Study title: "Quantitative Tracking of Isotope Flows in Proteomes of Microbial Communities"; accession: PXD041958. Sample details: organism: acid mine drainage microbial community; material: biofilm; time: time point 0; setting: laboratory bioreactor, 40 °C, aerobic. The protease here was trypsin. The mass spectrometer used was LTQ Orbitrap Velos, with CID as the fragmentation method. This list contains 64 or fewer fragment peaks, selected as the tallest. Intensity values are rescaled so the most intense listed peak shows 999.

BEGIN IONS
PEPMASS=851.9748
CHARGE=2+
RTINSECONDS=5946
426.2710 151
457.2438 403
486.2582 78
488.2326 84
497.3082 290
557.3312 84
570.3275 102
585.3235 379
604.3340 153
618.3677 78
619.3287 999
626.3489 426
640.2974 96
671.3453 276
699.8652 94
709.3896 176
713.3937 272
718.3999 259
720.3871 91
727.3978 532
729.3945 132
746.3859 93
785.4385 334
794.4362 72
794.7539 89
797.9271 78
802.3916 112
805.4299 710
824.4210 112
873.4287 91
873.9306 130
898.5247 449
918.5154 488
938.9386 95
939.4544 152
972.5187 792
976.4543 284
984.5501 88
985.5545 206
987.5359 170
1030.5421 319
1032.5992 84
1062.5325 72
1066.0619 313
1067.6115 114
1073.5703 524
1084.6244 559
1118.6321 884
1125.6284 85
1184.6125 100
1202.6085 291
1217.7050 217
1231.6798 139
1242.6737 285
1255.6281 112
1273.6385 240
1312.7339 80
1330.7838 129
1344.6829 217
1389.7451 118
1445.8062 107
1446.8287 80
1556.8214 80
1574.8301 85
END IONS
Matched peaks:
619.3287 → y5
718.3999 → y6
805.4299 → y7
918.5154 → y8
1118.6321 → y10
1217.7050 → y11
1330.7838 → y12
1445.8062 → y13
486.2582 → b4
585.3235 → b5
785.4385 → b7
898.5247 → b8
985.5545 → b9
1084.6244 → b10
557.3312 → a5
ID: KEN[Deamidated]LVSLLSVPMMIK 99%
Mods: deamidation on N3
Chemical formula: C76H135N17O22S2
Bonds covered: 8 of 14
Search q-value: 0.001
Order not shown by the fragments: K1-E2, S6-L7, P11-K15